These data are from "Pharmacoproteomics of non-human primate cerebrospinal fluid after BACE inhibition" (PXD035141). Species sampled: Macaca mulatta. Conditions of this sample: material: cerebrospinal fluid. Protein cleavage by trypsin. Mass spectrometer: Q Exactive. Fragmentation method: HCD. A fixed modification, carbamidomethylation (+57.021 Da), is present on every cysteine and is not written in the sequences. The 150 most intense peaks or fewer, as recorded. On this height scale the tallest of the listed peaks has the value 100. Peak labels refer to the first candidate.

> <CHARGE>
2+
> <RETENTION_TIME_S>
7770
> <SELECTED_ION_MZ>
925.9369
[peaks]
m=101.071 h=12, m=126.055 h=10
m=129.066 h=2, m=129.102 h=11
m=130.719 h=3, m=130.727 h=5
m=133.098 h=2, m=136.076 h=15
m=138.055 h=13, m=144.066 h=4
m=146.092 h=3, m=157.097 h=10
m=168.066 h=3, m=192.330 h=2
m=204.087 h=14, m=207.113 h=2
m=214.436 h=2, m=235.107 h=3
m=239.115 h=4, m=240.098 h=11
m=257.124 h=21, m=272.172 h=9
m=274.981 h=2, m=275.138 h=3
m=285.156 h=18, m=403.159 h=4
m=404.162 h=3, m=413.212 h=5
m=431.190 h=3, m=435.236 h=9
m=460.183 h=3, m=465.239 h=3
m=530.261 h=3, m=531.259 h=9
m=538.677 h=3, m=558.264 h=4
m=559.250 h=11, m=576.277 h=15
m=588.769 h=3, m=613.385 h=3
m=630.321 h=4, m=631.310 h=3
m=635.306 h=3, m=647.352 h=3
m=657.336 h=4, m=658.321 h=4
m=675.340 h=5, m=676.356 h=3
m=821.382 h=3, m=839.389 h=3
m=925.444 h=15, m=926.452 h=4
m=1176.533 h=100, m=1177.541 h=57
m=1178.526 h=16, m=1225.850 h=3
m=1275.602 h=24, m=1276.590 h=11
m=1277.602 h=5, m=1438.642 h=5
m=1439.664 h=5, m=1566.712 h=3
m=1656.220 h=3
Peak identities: 1176.53 y9 | 1177.54 y9 isotope | 1275.60 y10 | 257.12 internal QQ | 285.16 b3 | 576.28 b5 | 136.08 Y immonium | 101.07 Q immonium | 559.25 b5-NH3 | 129.10 a2 | 157.10 b2 | 272.17 y2 | 435.24 y3 | 675.34 b6 | 413.21 b4 | 1438.64 y11 | 657.34 b6-H2O | 558.26 b5-H2O | 658.32 b6-NH3 | 635.31 y5 | 1566.71 y12 | 839.39 y13-NH3++ | 821.38 y6 | 588.77 y9++ | 647.35 a6
Candidates:
#1 GVQQYVPEEWAEYPR | 0.99
Modified residues: none; Calculated monoisotopic mass: 1849.8635 Da; Explained intensity: 65%